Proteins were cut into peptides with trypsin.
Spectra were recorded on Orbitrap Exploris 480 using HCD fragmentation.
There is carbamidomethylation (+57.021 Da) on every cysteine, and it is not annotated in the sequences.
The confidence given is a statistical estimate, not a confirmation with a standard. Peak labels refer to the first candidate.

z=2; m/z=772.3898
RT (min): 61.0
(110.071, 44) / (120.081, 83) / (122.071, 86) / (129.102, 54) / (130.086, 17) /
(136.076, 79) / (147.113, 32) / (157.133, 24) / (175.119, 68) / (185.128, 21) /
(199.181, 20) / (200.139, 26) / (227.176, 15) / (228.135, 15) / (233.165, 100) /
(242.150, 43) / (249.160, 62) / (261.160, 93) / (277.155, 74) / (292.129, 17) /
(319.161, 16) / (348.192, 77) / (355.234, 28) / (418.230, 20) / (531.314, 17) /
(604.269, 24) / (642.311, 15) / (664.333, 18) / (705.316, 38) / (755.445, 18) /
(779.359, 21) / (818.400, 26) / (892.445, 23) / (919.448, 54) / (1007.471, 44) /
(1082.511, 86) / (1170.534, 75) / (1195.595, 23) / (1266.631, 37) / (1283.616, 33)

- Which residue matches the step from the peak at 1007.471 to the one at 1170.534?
  Gap of 163.063 observed, consistent with residue mass 163.063 for tyrosine (Y).

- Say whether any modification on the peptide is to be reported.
  Nope.

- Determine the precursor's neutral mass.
  The expression (m/z − 1.00728) × 2 evaluates to 1542.765 Da.

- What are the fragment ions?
  147.113 = y1 | 664.333 = y5 | 779.359 = y6 | 892.445 = y7 | 1007.471 = y8 | 1170.534 = y9 | 1283.616 = y10 | 642.311 = y10(2+) | 261.160 = b2 | 1266.631 = b10 | 129.102 = y1-H2O | 130.086 = y1-NH3 | 233.165 = a2 | 199.181 = int(LI-CO) | 227.176 = int(LI) | 249.160 = int(IY-CO) | 277.155 = int(IY) | 120.081 = F immonium | 136.076 = Y immonium

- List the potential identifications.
  FLIYDLDKEEMK (high)

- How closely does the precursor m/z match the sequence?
  The calculated value is m/z 772.3893, and the resulting error is +0.7 ppm.

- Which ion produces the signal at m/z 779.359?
  m/z 779.359 is identified as y6, representing the last 6 residues (DKEEMK), charge 1+.

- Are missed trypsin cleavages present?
  It contains 1, located after K8.

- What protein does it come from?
  Diguanylate cyclase (GQ588_12120, A0A857DJ63), residues 27 to 38.